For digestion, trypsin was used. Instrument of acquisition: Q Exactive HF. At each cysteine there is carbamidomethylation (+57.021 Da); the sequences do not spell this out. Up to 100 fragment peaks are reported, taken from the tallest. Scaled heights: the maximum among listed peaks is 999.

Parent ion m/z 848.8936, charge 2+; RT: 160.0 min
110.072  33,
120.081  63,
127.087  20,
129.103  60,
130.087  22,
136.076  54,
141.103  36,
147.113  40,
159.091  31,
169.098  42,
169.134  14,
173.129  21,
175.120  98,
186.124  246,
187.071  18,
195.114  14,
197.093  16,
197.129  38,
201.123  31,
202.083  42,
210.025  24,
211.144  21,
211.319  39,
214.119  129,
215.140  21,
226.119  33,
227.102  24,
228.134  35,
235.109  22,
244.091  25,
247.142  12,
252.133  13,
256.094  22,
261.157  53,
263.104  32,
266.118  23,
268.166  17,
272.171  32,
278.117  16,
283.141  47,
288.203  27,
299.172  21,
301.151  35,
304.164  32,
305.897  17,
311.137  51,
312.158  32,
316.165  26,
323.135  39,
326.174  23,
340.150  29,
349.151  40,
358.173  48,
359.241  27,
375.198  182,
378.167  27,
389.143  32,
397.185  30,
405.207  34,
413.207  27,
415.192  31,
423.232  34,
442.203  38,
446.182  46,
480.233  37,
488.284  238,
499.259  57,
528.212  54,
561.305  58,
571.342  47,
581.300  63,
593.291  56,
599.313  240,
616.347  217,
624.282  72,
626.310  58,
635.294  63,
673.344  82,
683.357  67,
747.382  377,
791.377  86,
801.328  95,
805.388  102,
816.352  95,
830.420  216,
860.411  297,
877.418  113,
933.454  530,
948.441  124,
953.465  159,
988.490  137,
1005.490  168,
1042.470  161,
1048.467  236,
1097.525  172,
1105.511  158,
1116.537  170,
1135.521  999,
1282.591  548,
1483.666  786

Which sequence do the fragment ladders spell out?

Precursor m/z 848.8936, charge 2+, neutral mass 1695.773 Da.

y fragments, read from the C-terminus, starting with one water and one proton (19.018):
y1 147.113: +128.095 = K
y2 261.157: +114.044 = N
y3 375.198: +114.041 = N
y4 488.284: +113.086 = L/I
y5 616.347: +128.063 = Q
y6 747.382: +131.035 = M
y7 933.454: +186.072 = W
y9 1135.521: +202.067 = a gap (could be A + M, or D + S, in either order)
y10 1282.591: +147.070 = F
y12 1483.666: +201.075 = a gap (could be N + S, in either order)
The whole peptide (MH+) lies 213.11 above the last y ion, matching a gap (could be G + R, or N + V, in either order)

b series, read from the N-terminus, beginning at a proton (1.007):
b2 214.119: +213.112 = a gap (could be G + R, or N + V, in either order)
b3 301.151: +87.032 = S
b4 415.192: +114.041 = N

Partial sequence: [213.112]SNF[202.067]WMQLNNK. L = Leu or Ile.

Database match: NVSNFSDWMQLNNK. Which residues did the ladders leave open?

NV weighs 213.111, for the gap of 213.112.
SD weighs 202.059, for the gap of 202.067.
The peptide's calculated mass is 1695.768 Da.

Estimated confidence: 0.99
Assigned peaks: imm. F 120.08 | y1-H2O+ 129.10 | y1-NH3+ 130.09 | y1+ 147.11 | imm. W 159.09 | a2+ 186.12 | b2-NH3+ 197.09 | int. SN 202.08 | b2+ 214.12 | int. LN 228.13 | int. FS 235.11 | y2+ 261.16 | b3-H2O+ 283.14 | b3+ 301.15 | int. SNF 349.15 | y3-NH3+ 358.17 | y3+ 375.20 | int. SDW 389.14 | b4-H2O+ 397.19 | b4+ 415.19 | y4+ 488.28 | y5-NH3+ 599.31 | y5+ 616.35 | y6+ 747.38 | y7+ 933.45 | y9+ 1135.52 | y10+ 1282.59 | y12+ 1483.67